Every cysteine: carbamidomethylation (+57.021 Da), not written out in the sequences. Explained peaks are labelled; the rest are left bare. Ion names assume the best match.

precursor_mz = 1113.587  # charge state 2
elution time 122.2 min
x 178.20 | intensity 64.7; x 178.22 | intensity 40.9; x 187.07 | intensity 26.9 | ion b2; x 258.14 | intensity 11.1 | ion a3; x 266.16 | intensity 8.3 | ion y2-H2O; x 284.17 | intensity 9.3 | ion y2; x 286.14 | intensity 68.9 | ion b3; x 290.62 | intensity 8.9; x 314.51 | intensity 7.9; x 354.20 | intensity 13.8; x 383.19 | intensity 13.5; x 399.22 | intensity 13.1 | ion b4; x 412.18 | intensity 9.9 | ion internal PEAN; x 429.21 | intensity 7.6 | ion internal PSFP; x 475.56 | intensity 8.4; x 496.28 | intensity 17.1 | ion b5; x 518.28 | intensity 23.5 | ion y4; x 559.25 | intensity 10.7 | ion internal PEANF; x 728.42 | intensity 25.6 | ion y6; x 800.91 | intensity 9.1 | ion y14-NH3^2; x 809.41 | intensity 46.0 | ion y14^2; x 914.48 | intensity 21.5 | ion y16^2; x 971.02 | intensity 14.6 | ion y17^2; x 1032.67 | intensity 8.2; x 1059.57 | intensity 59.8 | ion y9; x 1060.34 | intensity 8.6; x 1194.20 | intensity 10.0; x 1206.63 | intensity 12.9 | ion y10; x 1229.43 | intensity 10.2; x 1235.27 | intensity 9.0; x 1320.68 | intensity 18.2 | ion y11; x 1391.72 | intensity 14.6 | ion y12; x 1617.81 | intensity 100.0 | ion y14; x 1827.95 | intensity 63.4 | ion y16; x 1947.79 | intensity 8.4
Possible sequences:
1. GEVLPLPEANFPSFPLPHHK (confidence 0.99)
Mods: none
Calculated monoisotopic mass: 2225.1633 Da
Cleavages seen: 12 of 19
Observed mass: 2225.159 Da
Order not shown by the fragments: G1-E2, P7-E8, P12-F14, P15-L16, P17-H18, H19-K20

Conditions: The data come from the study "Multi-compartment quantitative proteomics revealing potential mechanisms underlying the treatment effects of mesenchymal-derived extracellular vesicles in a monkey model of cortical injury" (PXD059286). Source organism: Macaca mulatta. Recorded for this sample: material: depleted plasma; health: cortical injury of primary motor cortex; time: 14 days after injury (before second infusion). The peptides come from proteins digested with trypsin. The measurements used Orbitrap Fusion Lumos as the mass spectrometer and HCD for fragmentation.